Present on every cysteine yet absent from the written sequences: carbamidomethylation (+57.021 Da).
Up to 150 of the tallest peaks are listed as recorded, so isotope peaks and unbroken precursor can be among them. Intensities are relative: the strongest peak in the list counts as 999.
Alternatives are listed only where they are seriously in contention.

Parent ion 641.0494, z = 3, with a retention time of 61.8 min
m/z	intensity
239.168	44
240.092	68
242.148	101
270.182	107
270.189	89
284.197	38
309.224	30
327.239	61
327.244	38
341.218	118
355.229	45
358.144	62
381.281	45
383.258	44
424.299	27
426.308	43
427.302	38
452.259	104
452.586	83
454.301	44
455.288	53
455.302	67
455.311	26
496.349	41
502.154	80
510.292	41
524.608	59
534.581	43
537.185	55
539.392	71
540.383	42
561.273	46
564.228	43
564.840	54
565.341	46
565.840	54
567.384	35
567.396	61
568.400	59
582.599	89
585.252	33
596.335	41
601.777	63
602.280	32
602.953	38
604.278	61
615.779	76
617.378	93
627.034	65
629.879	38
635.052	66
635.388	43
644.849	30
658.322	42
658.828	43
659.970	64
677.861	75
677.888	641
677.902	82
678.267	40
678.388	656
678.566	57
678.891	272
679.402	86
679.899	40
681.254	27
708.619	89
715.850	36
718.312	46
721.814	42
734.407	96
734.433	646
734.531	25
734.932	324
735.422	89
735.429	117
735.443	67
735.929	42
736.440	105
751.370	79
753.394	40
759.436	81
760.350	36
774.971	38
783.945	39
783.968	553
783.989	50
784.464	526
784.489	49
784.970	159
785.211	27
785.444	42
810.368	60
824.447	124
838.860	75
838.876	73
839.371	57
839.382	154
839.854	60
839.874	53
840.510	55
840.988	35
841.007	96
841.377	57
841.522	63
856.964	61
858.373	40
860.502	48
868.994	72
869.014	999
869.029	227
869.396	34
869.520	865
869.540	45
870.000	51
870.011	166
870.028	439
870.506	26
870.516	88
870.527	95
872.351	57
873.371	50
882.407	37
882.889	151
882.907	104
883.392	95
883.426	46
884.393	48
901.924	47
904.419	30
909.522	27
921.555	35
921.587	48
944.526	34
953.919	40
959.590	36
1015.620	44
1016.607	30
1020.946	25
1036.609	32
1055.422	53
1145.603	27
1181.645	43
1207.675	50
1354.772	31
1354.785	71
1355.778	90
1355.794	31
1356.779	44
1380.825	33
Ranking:
1. AIGLVIPELAGKLDGISVR, very likely, 90%
Mods: none
Elemental formula: C87H153N23O25
Intensity explained: 52%
Backbone bonds with an ion: 8 of 18
Organism: Candidatus Lokiarchaeum
Measured neutral mass: 1920.126 Da
Order not fixed by the main ion series: P7-E8, L9-K12, L13-R19
Peak annotations: 759.436 (y7), 564.840 (y11^2), 1354.785 (y13), 677.888 (y13^2), 734.433 (y14^2), 783.968 (y15^2), 840.510 (y16^2), 869.014 (y17^2), 617.378 (y18^3), 242.148 (b3), 355.229 (b4), 454.301 (b5), 567.396 (b6), 774.971 (y15-18^2), 860.502 (y17-17^2), 959.590 (b10-18), 1016.607 (b11-18), 327.239 (a4), 426.308 (a5), 539.392 (a6), 635.052 (p-18^3), 270.182 (internal GLV), 284.197 (internal IGL), 565.341 (y11^2 M+1), 565.840 (y11^2 M+2), 635.388 (p-18^3 M+1), 678.388 (y13^2 M+1), 678.891 (y13^2 M+2), 734.932 (y14^2 M+1), 735.429 (y14^2 M+2), 735.929 (y14^2 M+3), 784.464 (y15^2 M+1), 784.970 (y15^2 M+2), 841.007 (y16^2 M+1), 869.520 (y17^2 M+1), 1355.778 (y13 M+1), 1355.794 (y13 M+1), 1356.779 (y13 M+2)

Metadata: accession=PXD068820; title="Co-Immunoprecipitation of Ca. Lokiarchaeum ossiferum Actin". This sample is of Candidatus Lokiarchaeum ossiferum origin. The sample: material: formaldehyde-crosslinked cell lysate; treatment: anti-Lokiactin antibody pull-down; extract: immunoprecipitation, on-bead digest. The enzyme used for digestion was trypsin. Analysis was carried out on timsTOF HT.